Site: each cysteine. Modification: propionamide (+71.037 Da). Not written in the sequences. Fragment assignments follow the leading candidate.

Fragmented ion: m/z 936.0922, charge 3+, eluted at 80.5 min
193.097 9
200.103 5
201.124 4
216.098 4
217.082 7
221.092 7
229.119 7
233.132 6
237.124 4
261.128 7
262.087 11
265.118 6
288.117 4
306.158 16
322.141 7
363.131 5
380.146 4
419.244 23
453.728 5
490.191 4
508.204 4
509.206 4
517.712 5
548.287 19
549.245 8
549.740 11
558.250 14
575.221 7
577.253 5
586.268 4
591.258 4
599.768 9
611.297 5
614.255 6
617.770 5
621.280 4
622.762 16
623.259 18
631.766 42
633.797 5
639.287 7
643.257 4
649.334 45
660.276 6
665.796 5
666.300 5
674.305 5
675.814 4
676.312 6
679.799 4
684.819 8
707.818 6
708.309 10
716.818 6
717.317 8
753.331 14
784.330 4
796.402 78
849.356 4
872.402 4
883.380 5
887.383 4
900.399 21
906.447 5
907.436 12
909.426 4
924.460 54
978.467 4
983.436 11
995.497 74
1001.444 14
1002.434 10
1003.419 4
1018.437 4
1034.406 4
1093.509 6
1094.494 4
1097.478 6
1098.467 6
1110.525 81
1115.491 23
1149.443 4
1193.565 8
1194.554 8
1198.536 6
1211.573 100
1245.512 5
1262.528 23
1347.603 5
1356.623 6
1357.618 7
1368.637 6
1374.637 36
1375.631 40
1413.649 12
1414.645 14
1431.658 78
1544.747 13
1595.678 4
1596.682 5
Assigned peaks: 306.158 [y2 +MR] | 419.244 [y3 +L] | 548.287 [y4 +E] | 649.334 [y5 +T] | 796.402 [y6 +F] | 924.460 [y7 +Q] | 995.497 [y8 +A] | 1110.525 [y9 +D] | 1211.573 [y10 +T] | 1374.637 [y11 +Y] | 1431.658 [y12 +G] | 1544.747 [y13 +L] | 229.119 [b2 +LD] | 639.287 [b5 +WSH] | 753.331 [b6 +N] | 900.399 [b7 +F] | 1001.444 [b8 +T] | 1115.491 [b9 +N] | 558.250 [b9^2+] | 1262.528 [b10 +M(ox)] | 631.766 [b10^2+] | 716.818 [b12^2+ +LG] | 906.447 [y7-H2O] | 907.436 [y7-NH3] | 453.728 [y7-H2O^2+] | 978.467 [y8-NH3] | 1193.565 [y10-H2O] | 1194.554 [y10-NH3] | 1356.623 [y11-H2O] | 1413.649 [y12-H2O] | 621.280 [b5-H2O] | 883.380 [b7-NH3] | 983.436 [b8-H2O] | 1097.478 [b9-H2O] | 1098.467 [b9-NH3] | 549.245 [b9-H2O^2+] | 549.740 [b9-NH3^2+] | 622.762 [b10-H2O^2+] | 623.259 [b10-NH3^2+] | 679.799 [b11-NH3^2+] | 1368.637 [b12-CH4SO] | 707.818 [b12-H2O^2+] | 708.309 [b12-NH3^2+] | 201.124 [a2] | 611.297 [a5] | 872.402 [a7] | 193.097 [internal GY-CO] | 200.103 [internal AQ] | 216.098 [internal TN] | 217.082 [internal TD] | 221.092 [internal GY] | 233.132 [internal M(ox)L-CO] | 237.124 [internal YT-CO] | 261.128 [internal M(ox)L] | 262.087 [internal NM(ox)] | 265.118 [internal YT] | 288.117 [internal TDA] | 322.141 [internal GYT] | 363.131 [internal TNM(ox)] | 380.146 [internal YTD] | 717.317 [b12^2+ 13C] | 1357.618 [y11-H2O 13C] | 1375.631 [y11 13C] | 1414.645 [y12-H2O 13C]
Sequence: LDWSHNFTNM(ox)LGYTDAQFTELMR [firm]
Chemical formula: C124H180N32O39S2
Theoretical neutral mass: 2805.2527 Da
Mass error: +0.7 ppm
Intensity explained: 86%
Bond coverage: 18 of 22
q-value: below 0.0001
From protein: Citrate synthase, mitochondrial (CS, Q29RK1)

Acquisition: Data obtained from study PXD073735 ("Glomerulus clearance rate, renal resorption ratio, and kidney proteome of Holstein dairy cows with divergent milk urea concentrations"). The sample was obtained from Bos taurus. Recorded for this sample: strain: German Holstein; material: kidney cortex and medulla; medium: total mixed ration, 15% crude protein. Proteins were subjected to digestion with trypsin. Recorded on Q Exactive HF.